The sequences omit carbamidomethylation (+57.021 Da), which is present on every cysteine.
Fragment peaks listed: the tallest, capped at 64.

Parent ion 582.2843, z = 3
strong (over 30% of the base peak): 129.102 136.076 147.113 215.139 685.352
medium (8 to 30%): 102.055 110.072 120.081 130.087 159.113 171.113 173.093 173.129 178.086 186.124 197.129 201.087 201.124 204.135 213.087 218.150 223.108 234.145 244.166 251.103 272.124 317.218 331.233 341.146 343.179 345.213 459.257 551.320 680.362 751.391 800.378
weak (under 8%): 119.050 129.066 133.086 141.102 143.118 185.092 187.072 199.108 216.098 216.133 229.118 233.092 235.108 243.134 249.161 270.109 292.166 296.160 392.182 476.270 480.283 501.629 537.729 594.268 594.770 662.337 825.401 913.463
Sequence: KSQEGKDFYADLESK
Assignment confidence: highly likely
Alternative assignments: none
Modifications: none; Chemical formula: C76H117N19O28; Monoisotopic mass: 1743.8315 Da; Precursor error: -0.3 ppm; Cleavages seen: 6 of 14; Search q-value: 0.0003; Source protein: Tyrosine-protein phosphatase non-receptor type 23 (Ptpn23, Q6PB44); Protein's organism: Mus musculus; Precursor neutral mass: 1743.831 Da; Order taken from the database: K1-S2, Q3-F8, A10-D11, L12-E13
Identified fragments:
* 102.055 = immonium E
* 120.081 = immonium F
* 129.102 = y1-H2O
* 130.087 = y1-NH3
* 136.076 = immonium Y
* 147.113 = y1
* 173.093 = y3-H2O^2
* 199.108 = b2-NH3
* 216.133 = b2
* 234.145 = y2
* 476.270 = y4
* 662.337 = y6
* 825.401 = y7

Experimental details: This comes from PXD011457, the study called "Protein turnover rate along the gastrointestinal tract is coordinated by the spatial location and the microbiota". The sample under study is from Mus musculus. Experimental condition: fraction: SAX fraction pH 3. Enzyme used for proteolysis: trypsin. These are HCD spectra.